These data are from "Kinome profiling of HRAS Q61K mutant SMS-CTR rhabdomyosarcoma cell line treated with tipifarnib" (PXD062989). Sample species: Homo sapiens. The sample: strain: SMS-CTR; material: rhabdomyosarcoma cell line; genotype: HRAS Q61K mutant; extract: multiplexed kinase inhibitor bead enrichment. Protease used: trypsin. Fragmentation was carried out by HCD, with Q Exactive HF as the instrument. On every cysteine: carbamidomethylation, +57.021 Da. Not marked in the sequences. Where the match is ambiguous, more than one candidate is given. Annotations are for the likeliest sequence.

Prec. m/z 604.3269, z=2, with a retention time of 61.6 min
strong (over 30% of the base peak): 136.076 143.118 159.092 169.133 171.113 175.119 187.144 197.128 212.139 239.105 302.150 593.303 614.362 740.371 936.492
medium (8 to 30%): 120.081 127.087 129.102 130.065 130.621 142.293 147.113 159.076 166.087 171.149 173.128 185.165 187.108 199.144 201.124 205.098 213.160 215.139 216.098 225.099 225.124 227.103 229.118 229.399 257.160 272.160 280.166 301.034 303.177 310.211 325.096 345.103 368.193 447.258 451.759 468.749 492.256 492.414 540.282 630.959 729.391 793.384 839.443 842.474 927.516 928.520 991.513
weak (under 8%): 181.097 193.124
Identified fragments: 740.371 (y6) | 936.492 (y8) | 302.150 (int. FGP) | 593.303 (y5) | 143.118 (a2) | 171.113 (b2) | 136.076 (Y immonium) | 175.119 (y1) | 839.443 (y7) | 120.081 (F immonium) | 468.749 (y8^2+) | 272.160 (b3)
Possible peptides:
- GLTPVFGPYTR - 99%
Mass error: -0.4 ppm
Intensity explained: 35%
Backbone bonds with an ion: 6 of 10
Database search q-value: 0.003
Neutral mass: 1206.639 Da